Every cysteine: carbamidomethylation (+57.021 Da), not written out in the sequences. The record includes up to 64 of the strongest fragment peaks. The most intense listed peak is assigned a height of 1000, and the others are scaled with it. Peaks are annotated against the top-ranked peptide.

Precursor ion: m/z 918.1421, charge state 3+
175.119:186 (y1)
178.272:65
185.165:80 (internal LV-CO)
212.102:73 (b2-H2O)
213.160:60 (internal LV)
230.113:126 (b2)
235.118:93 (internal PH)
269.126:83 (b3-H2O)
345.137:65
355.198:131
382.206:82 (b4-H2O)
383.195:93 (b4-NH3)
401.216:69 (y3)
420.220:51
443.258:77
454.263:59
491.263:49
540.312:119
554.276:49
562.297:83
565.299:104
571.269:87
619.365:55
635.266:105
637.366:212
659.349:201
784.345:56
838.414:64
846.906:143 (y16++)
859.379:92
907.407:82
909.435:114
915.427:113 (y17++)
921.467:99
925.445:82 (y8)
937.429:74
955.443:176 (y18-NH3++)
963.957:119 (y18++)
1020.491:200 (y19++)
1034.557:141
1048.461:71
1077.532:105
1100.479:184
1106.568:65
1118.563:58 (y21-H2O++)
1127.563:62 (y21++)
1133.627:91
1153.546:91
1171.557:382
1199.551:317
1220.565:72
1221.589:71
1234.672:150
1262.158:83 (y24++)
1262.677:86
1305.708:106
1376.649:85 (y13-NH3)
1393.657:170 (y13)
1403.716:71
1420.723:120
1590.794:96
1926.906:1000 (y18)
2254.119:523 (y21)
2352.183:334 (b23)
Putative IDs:
1. QTGLVTLLPHGLEGQGPEHSSGRPER - high
Modified residues: none | Formula: C117H190N38O39 | Calculated monoisotopic mass: 2751.4052 Da | Error: -0.3 ppm | Backbone bonds with an ion: 10 of 25 | Stretches of unproven order: Q1-T2, G3-V5, T6-L7, G11-E13, G14-E18, H19-R23, P24-E25

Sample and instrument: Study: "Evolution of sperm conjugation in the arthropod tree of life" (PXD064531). Experimental condition: organism: Cuerna striata; material: spermatostyles (pooled from several males); extract: SDS-PAGE gel slice, in-gel tryptic digest; fraction: gel slice 2. The proteins were cleaved with trypsin. The instrument in this experiment was Orbitrap Fusion Lumos.